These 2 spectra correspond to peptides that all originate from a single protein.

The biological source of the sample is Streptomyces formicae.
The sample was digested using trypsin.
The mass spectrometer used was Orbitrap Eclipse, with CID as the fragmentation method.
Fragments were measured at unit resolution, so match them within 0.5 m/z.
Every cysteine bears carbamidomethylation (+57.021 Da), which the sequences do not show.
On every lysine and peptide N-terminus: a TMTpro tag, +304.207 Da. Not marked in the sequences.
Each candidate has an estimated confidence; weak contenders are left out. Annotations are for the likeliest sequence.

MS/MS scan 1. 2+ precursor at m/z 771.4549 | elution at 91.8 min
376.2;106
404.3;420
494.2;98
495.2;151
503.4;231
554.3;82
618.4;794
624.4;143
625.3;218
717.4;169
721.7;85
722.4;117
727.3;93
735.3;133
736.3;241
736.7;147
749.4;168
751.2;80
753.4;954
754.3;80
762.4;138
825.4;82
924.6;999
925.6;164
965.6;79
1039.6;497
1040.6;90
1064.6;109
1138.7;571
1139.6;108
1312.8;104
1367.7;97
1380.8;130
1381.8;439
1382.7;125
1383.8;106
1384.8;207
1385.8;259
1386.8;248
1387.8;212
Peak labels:
y7	825.4
y8	924.6
y9	1039.6
y10	1138.7
b1	404.3
b2	503.4
b3	618.4
b4	717.4
b6	965.6
b7	1064.6
b10	1367.7
a1	376.2
parent-18^2	762.4
y8 isotope	925.6
y9 isotope	1040.6
y10 isotope	1139.6
Top candidate: VVDVTFVGFVR
How sure: 0.99

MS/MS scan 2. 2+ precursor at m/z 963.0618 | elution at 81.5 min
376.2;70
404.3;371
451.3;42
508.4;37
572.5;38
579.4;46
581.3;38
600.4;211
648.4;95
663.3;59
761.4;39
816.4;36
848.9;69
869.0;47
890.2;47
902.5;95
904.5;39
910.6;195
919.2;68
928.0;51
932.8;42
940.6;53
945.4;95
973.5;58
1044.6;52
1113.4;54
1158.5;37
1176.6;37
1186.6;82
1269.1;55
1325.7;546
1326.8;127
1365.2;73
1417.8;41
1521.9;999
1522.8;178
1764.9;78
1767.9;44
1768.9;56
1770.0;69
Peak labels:
y1	451.3
y2	508.4
y3	579.4
y5	902.5
y6	973.5
y7	1044.6
y10	1325.7
y12	1521.9
y12^2	761.4
b1	404.3
b3	600.4
b9	1186.6
b11	1417.8
a1	376.2
a3	572.5
y10 isotope	1326.8
y12 isotope	1522.8
Top candidate: VPVPALAAYCAGK
How sure: 0.99

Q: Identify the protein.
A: Short-chain dehydrogenase/reductase SDR (KY5_0701, A0A291Q1X7).

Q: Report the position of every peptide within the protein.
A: VVDVTFVGFVR (97-107), VPVPALAAYCAGK (134-146).

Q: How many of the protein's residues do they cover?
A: The covered part amounts to 24 of 233 residues (10%).